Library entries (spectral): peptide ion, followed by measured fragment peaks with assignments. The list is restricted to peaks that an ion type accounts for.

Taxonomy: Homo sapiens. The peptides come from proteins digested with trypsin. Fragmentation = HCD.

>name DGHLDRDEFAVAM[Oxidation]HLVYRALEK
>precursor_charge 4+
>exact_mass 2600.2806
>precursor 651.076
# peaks
> 110.071|59.2 [imm. H]
> 120.080|9.5 [imm. F]
> 129.101|7.7 [y1-H2O]
> 130.086|10.9 [y1-NH3]
> 147.112|16.8 [y1]
> 276.155|7.7 [y2]
> 282.120|6.8 [a3]
> 310.114|34.3 [b3]
> 469.700|30.2 [b8++]
> 537.574|15.9 [b14+++]
> 543.238|21.3 [b9++]
> 564.833|17.2 [y9++]
> 578.752|21.9 [b10++]
> 608.063|28.2 [y20++++]
> 608.313|36.7 [y20++++ iso1]
> 628.284|26.8 [b11++]
> 635.074|75.1 [prec-CH4SO++++]
> 635.326|100.0 [prec-CH4SO++++ iso1]
> 646.587|10.9 [prec-H2O++++]
> 646.837|11.9 [prec-H2O++++ iso1]
> 663.804|21.4 [b12++]
> 737.339|9.1 [b13++]
> 764.726|35.0 [y19+++]
> 779.450|17.4 [y6]
> 878.504|48.7 [y7]
> 991.586|19.7 [y8]
ID confidence: very high